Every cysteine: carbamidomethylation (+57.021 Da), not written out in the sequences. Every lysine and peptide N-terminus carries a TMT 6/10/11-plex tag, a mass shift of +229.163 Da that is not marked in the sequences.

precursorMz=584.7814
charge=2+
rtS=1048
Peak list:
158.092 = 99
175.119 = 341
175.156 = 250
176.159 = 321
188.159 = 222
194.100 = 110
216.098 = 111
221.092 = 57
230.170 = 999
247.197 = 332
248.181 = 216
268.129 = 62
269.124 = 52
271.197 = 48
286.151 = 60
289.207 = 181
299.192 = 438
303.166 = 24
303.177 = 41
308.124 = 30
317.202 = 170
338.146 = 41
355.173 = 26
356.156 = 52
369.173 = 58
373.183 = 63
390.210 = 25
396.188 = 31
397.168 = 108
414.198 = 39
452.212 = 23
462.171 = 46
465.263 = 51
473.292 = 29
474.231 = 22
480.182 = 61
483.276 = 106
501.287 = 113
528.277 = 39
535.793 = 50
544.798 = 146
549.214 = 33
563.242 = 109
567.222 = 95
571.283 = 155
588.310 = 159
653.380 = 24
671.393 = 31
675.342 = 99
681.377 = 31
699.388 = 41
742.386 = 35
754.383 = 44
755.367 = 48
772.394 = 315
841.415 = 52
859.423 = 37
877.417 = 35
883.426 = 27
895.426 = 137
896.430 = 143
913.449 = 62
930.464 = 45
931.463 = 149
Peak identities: y1 +R at 175.119, y2 +Q at 303.177, y3 +S at 390.210, y5 +PT at 588.310, y6 +S at 675.342, y7 +P at 772.394, b1 +S[+79.9663] at 397.168, y1-17 at 158.092, y2-17 at 286.151, y3-17 at 373.183, y4-17 at 474.231, y5-17 at 571.283, y7-18 at 754.383, y7-17 at 755.367, b3-98 at 483.276, b3-18 at 563.242, b5-98 at 681.377, a1 at 369.173, precursor-98(2+) at 535.793, internal PTSQ at 414.198, whole tag at 230.170
Peptide candidates:
- S[+79.9663]PSPTSQR: confident
Elemental formula: C42[13C]4H79N13[15N]O19P | Precursor error: -0.5 ppm | Protein: Prelamin-A/C (LMNA, P02545) | Residues: 390-397 | Organism: Homo sapiens | Precursor neutral mass: 1167.548 Da | Peptide ends: one end was not made by the enzyme | Residues the ladder does not order: P4-T5

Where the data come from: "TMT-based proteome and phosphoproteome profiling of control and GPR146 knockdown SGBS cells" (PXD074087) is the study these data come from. The sample material stems from Homo sapiens. The sample: strain: SGBS; material: preadipocyte cells; extract: TiO2-enriched phosphopeptides; multiplexed conditions: control and GPR146 knockdown, 3 replicates each. The protein sample was treated with trypsin for digestion. Acquisition: HCD on Orbitrap Fusion Lumos.